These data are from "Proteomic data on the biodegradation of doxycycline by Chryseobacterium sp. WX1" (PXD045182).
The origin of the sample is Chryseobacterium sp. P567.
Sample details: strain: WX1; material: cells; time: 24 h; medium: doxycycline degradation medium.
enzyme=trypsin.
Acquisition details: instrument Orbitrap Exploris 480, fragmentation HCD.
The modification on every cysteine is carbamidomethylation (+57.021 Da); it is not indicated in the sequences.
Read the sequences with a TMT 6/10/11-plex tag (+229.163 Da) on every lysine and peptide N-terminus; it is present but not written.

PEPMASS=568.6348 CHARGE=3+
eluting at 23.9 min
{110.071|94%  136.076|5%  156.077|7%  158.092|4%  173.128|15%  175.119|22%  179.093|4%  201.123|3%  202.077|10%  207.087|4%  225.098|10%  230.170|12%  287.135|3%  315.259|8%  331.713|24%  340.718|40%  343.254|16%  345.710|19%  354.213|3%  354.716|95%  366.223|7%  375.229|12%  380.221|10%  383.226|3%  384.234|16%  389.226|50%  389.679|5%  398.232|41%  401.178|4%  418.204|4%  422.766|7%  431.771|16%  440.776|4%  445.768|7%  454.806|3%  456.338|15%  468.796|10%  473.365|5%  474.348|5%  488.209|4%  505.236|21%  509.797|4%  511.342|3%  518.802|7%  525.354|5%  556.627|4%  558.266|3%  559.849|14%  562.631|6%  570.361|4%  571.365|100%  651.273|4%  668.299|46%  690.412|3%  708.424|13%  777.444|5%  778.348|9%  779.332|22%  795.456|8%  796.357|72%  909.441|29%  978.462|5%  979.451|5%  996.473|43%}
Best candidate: ILN(+0.98)HSIQYSNER, 99%
PTMs: deamidation on N3 | Elemental formula: C71[13C]4H119N20[15N]O24 | Mass error: -0.9 ppm | Share of listed intensity explained: 80% | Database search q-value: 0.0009 | Neutral mass: 1702.883 Da
Fragment matches:
H immonium	110.071
Y immonium	136.076
y1-NH3	158.092
internal-SI-CO	173.128
y1	175.119
internal-SI	201.123
internal-HS-H2O	207.087
internal-HS	225.098
intact tag	230.170
y2-NH3	287.135
a1	315.259
b1	343.254
b4-H2O 2+	345.710
b4 2+	354.716
b5-H2O 2+	389.226
y6-H2O 2+	389.679
b5 2+	398.232
y3-NH3	401.178
y3	418.204
b6-H2O 2+	445.768
b2	456.338
y4-NH3	488.209
y4	505.236
b7-H2O 2+	509.797
b7 2+	518.802
y9-H2O 2+	558.266
precursor-H2O 3+	562.631
b3	571.365
y5-NH3	651.273
y5	668.299
b4-H2O	690.412
b4	708.424
b5-H2O	777.444
y6-H2O	778.348
y6-NH3	779.332
b5	795.456
y6	796.357
y7	909.441
y8-H2O	978.462
y8-NH3	979.451
y8	996.473